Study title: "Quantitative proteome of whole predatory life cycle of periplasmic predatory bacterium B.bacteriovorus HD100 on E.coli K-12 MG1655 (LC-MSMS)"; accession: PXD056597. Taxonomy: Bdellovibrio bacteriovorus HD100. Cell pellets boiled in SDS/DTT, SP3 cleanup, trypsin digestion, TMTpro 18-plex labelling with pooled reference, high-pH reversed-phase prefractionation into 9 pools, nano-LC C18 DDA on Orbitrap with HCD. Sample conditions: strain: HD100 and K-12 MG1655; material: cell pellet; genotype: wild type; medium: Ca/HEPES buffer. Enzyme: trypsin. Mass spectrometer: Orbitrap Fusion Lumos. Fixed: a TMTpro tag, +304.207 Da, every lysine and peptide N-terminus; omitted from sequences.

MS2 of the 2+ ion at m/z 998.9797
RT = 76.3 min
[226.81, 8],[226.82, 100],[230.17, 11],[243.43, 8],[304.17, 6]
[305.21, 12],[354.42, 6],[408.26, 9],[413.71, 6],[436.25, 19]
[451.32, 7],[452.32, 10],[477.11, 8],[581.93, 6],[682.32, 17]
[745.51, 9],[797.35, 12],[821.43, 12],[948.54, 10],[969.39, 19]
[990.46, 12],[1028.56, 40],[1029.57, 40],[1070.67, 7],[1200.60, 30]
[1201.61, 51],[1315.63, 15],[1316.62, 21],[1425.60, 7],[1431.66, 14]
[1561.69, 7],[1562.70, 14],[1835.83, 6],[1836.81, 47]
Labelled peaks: y8 (1028.56), y10 (1200.60), y11 (1315.63), y13 (1561.69), b1 (436.25), b3 (682.32), b4 (797.35), b6 (969.39), a1 (408.26), parent-NH3 2+ (990.46), whole tag (305.21), y8 isotope (1029.57), y11 isotope (1316.62)
Putative peptide: MMDDGDLQQANWLR
Match confidence: probable
Next best: -
Modifications: only the fixed ones | Elemental formula: C78[13C]7H134N22[15N]2O27S2 | Calculated mass: 1995.9467 Da | Mass error: -0.9 ppm | Matched intensity: 42% | Protein match: GTP pyrophosphokinase (Bd1570, Q6MMQ6) | Position in protein: 361-374 | Protein's organism: Bdellovibrio bacteriovorus | Residues the ladder does not order: M2-D3, G5-D6, L7-R14